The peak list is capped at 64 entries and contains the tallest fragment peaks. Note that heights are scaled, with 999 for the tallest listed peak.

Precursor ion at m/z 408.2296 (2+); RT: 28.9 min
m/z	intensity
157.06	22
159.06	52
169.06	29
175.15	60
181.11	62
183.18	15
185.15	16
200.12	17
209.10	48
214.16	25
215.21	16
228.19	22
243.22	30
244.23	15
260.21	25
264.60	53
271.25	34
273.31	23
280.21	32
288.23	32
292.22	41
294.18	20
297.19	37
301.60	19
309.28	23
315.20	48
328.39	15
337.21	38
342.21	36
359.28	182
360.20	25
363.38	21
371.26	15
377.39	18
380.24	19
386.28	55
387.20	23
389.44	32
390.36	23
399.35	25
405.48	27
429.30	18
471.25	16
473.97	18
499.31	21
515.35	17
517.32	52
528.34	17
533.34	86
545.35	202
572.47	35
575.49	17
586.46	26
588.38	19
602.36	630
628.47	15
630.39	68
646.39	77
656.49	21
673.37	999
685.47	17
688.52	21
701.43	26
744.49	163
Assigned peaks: y1 (175.15), y2 (288.23), y3 (359.28), y4 (545.35), y5 (602.36), y6 (673.37), y7 (744.49), b3 (214.16), y3-NH3 (342.21), a4 (243.22), imm(W) (159.06), y3 isotope (360.20)
Peptide call: AAAGWALR (prob. 0.99)
Modifications: none
Calculated monoisotopic mass: 814.4450 Da
Precursor mass error: -0.4 ppm
Intensity explained: 62%
Observed mass: 814.445 Da
Residues the ladder does not order: none

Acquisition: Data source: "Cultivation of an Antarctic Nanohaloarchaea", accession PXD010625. Sample details: run type: fraction series; organism: Candidatus Nanohaloarchaeum antarcticus with Halorubrum lacusprofundi (enrichment co-culture); material: cells (whole cell protein extract); extract: SDS-PAGE gel slice, in-gel trypsin digest; fraction: gel slice 95-175 kDa. Protein cleavage by trypsin. Analysis was carried out on Orbitrap Fusion Lumos. Fragment masses are of low resolution, good to about 0.5 m/z.